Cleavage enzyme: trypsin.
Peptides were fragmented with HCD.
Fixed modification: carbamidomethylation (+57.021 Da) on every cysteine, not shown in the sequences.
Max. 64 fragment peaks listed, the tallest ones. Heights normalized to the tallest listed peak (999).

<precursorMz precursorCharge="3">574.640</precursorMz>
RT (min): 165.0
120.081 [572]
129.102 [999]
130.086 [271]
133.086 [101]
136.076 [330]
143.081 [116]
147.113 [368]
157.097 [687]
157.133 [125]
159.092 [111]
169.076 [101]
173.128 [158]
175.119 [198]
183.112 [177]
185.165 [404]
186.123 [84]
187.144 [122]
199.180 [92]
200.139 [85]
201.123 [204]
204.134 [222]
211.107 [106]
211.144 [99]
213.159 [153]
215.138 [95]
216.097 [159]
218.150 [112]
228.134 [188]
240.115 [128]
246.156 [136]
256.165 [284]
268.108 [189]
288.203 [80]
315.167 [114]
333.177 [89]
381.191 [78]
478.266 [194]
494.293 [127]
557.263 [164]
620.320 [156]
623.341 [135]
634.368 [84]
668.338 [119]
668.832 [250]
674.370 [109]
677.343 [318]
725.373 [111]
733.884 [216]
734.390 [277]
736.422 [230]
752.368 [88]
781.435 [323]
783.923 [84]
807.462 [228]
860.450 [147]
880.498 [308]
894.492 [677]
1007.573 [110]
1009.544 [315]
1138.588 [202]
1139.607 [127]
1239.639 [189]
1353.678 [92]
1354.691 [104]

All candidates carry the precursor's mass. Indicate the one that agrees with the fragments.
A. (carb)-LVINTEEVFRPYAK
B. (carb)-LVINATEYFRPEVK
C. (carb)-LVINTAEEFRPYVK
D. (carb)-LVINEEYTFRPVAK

Select A ((carb)-LVINTEEVFRPYAK). b and y ions matched: 15 for A, 9 for B, 9 for C and 9 for D.

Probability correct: 90%
Annotated peaks: {"120.08": "imm(F)", "129.10": "a1", "130.09": "y1-NH3", "136.08": "imm(Y)", "147.11": "y1", "157.10": "b1", "185.17": "internal-VI-CO", "200.14": "y2-H2O", "201.12": "y2-NH3", "213.16": "internal-VI", "216.10": "internal-NT", "218.15": "y2", "228.13": "internal-IN", "256.17": "b2", "478.27": "y4", "620.32": "y10(2+)", "634.37": "y5", "668.34": "y11-H2O(2+)", "668.83": "y11-NH3(2+)", "677.34": "y11(2+)", "725.37": "y12-NH3(2+)", "733.88": "y12(2+)", "734.39": "y12(2+) iso1", "781.44": "y6", "880.50": "y7", "1009.54": "y8", "1138.59": "y9", "1239.64": "y10", "1353.68": "y11", "1354.69": "y11 iso1"}